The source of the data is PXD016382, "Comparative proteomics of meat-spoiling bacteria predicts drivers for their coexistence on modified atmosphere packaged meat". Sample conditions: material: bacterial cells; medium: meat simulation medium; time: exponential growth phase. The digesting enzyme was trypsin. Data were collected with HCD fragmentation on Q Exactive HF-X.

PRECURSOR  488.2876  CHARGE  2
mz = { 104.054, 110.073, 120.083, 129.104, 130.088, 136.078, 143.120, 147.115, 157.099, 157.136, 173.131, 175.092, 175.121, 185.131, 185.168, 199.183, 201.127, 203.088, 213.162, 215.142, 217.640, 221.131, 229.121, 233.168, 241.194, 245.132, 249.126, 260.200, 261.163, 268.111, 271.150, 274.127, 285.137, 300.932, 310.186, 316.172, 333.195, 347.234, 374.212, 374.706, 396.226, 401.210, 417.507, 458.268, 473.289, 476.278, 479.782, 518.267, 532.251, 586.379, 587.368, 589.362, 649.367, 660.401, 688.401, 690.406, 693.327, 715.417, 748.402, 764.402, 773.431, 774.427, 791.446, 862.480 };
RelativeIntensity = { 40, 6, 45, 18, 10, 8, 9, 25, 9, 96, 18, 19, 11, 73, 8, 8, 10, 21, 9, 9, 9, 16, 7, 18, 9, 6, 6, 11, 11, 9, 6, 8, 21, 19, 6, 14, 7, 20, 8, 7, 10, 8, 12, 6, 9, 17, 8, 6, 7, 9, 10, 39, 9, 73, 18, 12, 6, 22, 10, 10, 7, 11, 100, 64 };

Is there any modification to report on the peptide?
No.

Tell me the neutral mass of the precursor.
974.561 Da, calculated as (m/z − 1.00728) × 2.

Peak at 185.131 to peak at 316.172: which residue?
Difference 131.041, in line with methionine (M) (residue mass 131.040).

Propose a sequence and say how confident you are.
LAMAIESLK (0.99)

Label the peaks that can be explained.
104.054 immonium M, 129.104 y1-H2O, 130.088 y1-NH3, 147.115 y1, 157.136 a2, 173.131 int. SL-CO, 175.092 int. AM-CO, 185.131 b2, 201.127 int. SL, 203.088 int. AM, 260.200 y2, 274.127 int. AMA, 316.172 b3, 347.234 y3, 396.226 y7++, 401.210 int. AIES, 458.268 y4-H2O, 476.278 y4, 589.362 y5, 660.401 y6, 773.431 y7-H2O, 774.427 y7-NH3, 791.446 y7, 862.480 y8